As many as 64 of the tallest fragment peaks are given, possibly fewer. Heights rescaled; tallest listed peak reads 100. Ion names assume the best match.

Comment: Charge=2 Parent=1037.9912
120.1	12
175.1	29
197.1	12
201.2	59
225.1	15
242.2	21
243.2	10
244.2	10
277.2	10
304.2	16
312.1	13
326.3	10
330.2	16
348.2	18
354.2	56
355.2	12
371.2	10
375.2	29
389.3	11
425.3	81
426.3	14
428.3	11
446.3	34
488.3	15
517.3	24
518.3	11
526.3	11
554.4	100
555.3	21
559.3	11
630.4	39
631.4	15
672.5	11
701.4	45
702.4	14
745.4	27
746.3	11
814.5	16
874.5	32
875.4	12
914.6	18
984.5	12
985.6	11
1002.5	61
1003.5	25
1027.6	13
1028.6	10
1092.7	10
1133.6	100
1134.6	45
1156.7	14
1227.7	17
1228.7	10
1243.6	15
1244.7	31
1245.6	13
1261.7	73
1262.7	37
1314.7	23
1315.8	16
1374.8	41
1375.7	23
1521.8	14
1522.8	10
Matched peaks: 175.1 -> y1 +R | 304.2 -> y2 +E | 375.2 -> y3 +A | 446.3 -> y4 +A | 517.3 -> y5 +A | 630.4 -> y6 +L | 745.4 -> y7 +D | 874.5 -> y8 +E | 1002.5 -> y9 +Q | 1133.6 -> y10 +M | 1261.7 -> y11 +Q | 1374.8 -> y12 +L | 1521.8 -> y13 +F | 225.1 -> b2 +[-17.0265]-QL | 354.2 -> b3 +E | 425.3 -> b4 +A | 554.4 -> b5 +E | 701.4 -> b6 +F | 814.5 -> b7 +L | 428.3 -> y4-H2O | 984.5 -> y9-H2O | 1243.6 -> y11-H2O | 1244.7 -> y11-NH3 | 197.1 -> a2 | 326.3 -> a3 | 526.3 -> a5 | 914.6 -> a8 | 120.1 -> imm(F) | 355.2 -> b3 isotope | 426.3 -> b4 isotope | 555.3 -> b5 isotope | 702.4 -> b6 isotope | 746.3 -> y7 isotope | 875.4 -> y8 isotope | 1003.5 -> y9 isotope | 1134.6 -> y10 isotope | 1245.6 -> y11-NH3 isotope | 1262.7 -> y11 isotope | 1375.7 -> y12 isotope | 1522.8 -> y13 isotope
Candidate: [-17.0265]-QLEAEFLQMQEDLAAAER, almost certain
Calculated mass: 2073.9677 Da; Precursor error: +0.1 ppm; Share of listed intensity explained: 77%; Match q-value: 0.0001; Source protein: Uncharacterized protein (A0A913XA20); Species: Exaiptasia diaphana; Neutral mass: 2073.968 Da

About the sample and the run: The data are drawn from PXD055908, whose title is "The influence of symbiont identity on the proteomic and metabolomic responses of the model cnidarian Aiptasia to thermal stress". Source species: Exaiptasia diaphana. Sample details: material: host tissue fraction (symbionts removed). Enzymatic digestion was performed using trypsin. Recorded with HCD fragmentation (instrument: Orbitrap Fusion Lumos). Fragment masses are of low resolution, good to about 0.5 m/z.